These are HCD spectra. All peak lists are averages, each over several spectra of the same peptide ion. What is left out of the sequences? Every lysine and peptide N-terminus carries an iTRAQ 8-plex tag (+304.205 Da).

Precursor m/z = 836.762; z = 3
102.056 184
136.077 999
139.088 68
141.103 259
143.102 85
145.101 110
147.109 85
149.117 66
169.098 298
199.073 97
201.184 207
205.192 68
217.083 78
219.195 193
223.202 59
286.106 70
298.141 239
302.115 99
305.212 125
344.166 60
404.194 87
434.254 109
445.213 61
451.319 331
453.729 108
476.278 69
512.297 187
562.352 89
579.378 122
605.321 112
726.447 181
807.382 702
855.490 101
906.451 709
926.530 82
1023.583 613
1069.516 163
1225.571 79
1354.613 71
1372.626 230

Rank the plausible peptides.
GNESDVYSSEIPAEFQK - high, 99%

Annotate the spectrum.
102.056 immonium E; 136.077 immonium Y; 141.103 internal-PA-CO; 169.098 internal-PA; 199.073 internal-ES-H2O; 217.083 internal-ES; 298.141 internal-PAE; 305.212 whole tag; 445.213 internal-PAEF; 451.319 y1+; 476.278 b2+; 512.297 y6++; 562.352 y2-NH3+; 579.378 y2+; 605.321 b3+; 726.447 y3+; 807.382 b5+; 855.490 y4+; 906.451 b6+; 926.530 y5+; 1023.583 y6+; 1069.516 b7+; 1225.571 b9-H2O+; 1354.613 b10-H2O+; 1372.626 b10+

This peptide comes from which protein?
Valine--tRNA ligase (valS, P07118), residues 318 to 334.